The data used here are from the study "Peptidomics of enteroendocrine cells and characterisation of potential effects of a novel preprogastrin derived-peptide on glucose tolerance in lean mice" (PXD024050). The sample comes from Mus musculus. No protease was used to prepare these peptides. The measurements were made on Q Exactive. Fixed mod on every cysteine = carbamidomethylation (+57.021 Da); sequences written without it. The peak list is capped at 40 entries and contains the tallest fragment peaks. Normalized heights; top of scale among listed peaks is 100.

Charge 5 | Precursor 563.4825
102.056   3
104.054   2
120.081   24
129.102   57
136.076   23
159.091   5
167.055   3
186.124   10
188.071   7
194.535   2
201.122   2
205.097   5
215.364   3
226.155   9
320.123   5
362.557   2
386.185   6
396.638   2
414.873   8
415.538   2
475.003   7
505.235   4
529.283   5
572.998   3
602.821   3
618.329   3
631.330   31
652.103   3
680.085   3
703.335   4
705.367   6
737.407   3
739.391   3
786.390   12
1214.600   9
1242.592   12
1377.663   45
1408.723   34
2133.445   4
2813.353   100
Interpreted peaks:
205.097: y1
320.123: y2
505.235: y4
618.329: y5
705.367: y6
631.330: y11++
1408.723: y12
786.390: y13++
1214.600: y20++
226.155: b2
386.185: b3
1242.592: b10
414.873: b10+++
703.335: b11++
186.124: internal GK
201.122: internal VT
102.056: Imm-E
120.081: Imm-F
136.076: Imm-Y
159.091: Imm-W
Assignment: PKCPKCDKEVYFAERVTSLGKDW (confidence 0.90)
Modified residues: only the fixed ones | Formula: C125H193N33O37S2 | Calculated monoisotopic mass: 2812.3677 Da | Precursor error: +3.0 ppm | Matched intensity: 45% | Bond coverage: 10 of 22 | Precursor neutral mass: 2812.376 Da | Order taken from the database: P1-K2, P4-V10, A13-T17, G20-K21